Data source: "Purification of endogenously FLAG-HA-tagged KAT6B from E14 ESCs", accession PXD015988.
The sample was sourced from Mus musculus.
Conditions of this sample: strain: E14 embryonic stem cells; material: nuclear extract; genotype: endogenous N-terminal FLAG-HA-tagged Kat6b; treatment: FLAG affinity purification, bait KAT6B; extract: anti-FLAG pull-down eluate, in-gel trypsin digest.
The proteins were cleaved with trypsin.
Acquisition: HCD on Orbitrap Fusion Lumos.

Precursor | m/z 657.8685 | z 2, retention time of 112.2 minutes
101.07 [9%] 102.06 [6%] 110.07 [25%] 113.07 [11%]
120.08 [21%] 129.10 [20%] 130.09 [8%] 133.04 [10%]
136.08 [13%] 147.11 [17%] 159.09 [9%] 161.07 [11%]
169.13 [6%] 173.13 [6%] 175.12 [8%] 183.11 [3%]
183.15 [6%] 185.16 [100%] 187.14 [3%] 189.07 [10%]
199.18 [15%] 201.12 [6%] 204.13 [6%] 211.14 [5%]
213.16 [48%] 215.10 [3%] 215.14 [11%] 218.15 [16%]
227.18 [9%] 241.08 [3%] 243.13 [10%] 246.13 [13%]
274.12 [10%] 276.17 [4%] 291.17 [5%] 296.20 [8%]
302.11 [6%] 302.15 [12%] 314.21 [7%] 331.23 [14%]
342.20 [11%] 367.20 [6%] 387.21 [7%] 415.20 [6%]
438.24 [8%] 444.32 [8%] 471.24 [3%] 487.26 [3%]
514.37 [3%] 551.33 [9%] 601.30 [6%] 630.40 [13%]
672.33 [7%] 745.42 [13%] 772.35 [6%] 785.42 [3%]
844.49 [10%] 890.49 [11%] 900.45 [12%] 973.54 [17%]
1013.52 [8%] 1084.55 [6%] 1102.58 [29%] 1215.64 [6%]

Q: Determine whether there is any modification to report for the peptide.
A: No, none.

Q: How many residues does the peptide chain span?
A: 11 amino acid residues.

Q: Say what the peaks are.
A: 147.11 (y1), 218.15 (y2), 331.23 (y3), 444.32 (y4), 630.40 (y5), 745.42 (y6), 844.49 (y7), 973.54 (y8), 1102.58 (y9), 213.16 (b2), 342.20 (b3), 471.24 (b4), 129.10 (y1-H2O), 130.09 (y1-NH3), 201.12 (y2-NH3), 185.16 (a2), 314.21 (a3), 199.18 (internal LI-CO), 215.10 (internal VD), 215.14 (internal LE-CO), 227.18 (internal LI), 243.13 (internal LE), 302.11 (internal DW), 415.20 (internal DWL), 102.06 (immonium E), 159.09 (immonium W)

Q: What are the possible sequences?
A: VLEEVDWLIAK
Confidence in the match: confident
Close rivals: -

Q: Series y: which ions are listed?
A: y1, y2, y3, y4, y5, y6, y7, y8 and y9.

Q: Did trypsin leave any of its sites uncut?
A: Missed sites: 0.